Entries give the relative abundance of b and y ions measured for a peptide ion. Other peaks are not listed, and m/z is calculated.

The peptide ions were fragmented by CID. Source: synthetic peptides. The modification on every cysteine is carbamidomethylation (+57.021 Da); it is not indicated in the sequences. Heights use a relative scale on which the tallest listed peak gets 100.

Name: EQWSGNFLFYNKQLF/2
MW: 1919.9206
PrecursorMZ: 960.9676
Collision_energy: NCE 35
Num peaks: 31
279.170 1 y_2
407.229 4 y_3
444.188 2 b_3
480.253 1 y_7++
531.220 1 b_4
535.324 14 y_4
588.241 1 b_5
610.329 1 y_9++
649.367 25 y_5
667.351 4 y_10++
695.861 2 y_11++
702.284 2 b_6
739.377 3 y_12++
757.857 7 b_12++
812.430 49 y_6
821.886 26 b_13++
832.417 46 y_13++
849.353 5 b_7
878.428 100 b_14++
896.446 4 y_14++
1072.583 15 y_8
1109.505 11 b_9
1219.651 8 y_9
1272.568 10 b_10
1333.694 3 y_10
1386.611 8 b_11
1390.715 8 y_11
1477.747 9 y_12
1514.706 5 b_12
1642.765 3 b_13
1663.827 4 y_13

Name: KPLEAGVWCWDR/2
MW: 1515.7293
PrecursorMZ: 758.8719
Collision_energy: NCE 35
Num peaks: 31
226.155 5 b_2
290.146 5 y_2
298.674 1 b_6++
339.239 10 b_3
348.208 2 b_7++
441.248 1 b_8++
461.205 1 y_6++
468.282 16 b_4
476.225 15 y_3
489.716 2 y_7++
521.263 11 b_9++
525.235 4 y_8++
539.319 21 b_5
596.340 7 b_6
614.303 3 b_10++
636.256 38 y_4
646.298 5 y_10++
671.816 4 b_11++
694.824 95 y_11++
695.409 84 b_7
822.335 78 y_5
881.488 16 b_8
921.404 16 y_6
978.425 78 y_7
1041.519 6 b_9
1049.462 81 y_8
1178.505 100 y_9
1227.598 5 b_10
1291.589 47 y_10
1342.625 28 b_11
1388.642 39 y_11

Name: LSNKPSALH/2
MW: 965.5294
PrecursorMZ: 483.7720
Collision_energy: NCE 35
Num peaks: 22
156.077 46 y_1
201.123 6 b_2
214.119 1 y_4++
222.134 1 b_4++
262.645 1 y_5++
269.161 9 y_2
270.661 1 b_5++
314.177 1 b_6++
315.166 5 b_3
326.692 3 y_6++
340.198 7 y_3
383.714 35 y_7++
427.230 52 y_4
443.261 14 b_4
524.283 100 y_5
540.314 1 b_5
627.346 4 b_6
652.378 13 y_6
698.383 9 b_7
766.421 14 y_7
811.467 81 b_8
853.453 4 y_8

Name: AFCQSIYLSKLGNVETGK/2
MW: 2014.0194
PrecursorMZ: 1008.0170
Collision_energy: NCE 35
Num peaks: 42
305.182 9 y_3
379.143 6 b_3
434.225 14 y_4
473.272 1 y_9++
507.202 5 b_4
533.293 9 y_5
573.330 2 y_11++
594.234 8 b_5
599.800 5 b_10++
647.336 10 y_6
656.342 1 b_11++
684.853 2 b_12++
704.357 55 y_7
707.318 10 b_6
711.404 7 y_13++
754.920 5 y_14++
791.408 3 b_14++
817.441 56 y_8
818.949 28 y_15++
855.930 3 b_15++
870.381 12 b_7
898.964 41 y_16++
934.964 3 b_17++
945.536 35 y_9
972.498 11 y_17++
983.466 16 b_8
1032.568 86 y_10
1070.498 10 b_9
1145.652 53 y_11
1198.593 6 b_10
1308.716 100 y_12
1311.677 28 b_11
1368.698 8 b_12
1421.800 22 y_13
1482.741 7 b_13
1508.832 26 y_14
1581.809 10 b_14
1636.891 4 y_15
1710.852 18 b_15
1796.921 2 y_16
1811.900 4 b_16
1868.921 1 b_17

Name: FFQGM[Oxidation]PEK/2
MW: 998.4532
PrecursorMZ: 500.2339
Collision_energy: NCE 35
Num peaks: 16
147.113 1 y_1
260.625 1 y_4++
276.155 1 y_2
295.144 33 b_2
353.165 7 y_6++
373.208 18 y_3
423.203 14 b_3
426.700 11 y_7++
480.224 2 b_4
520.244 2 y_4
577.265 47 y_5
627.260 12 b_5
705.324 100 y_6
724.312 1 b_6
852.392 5 y_7
853.355 8 b_7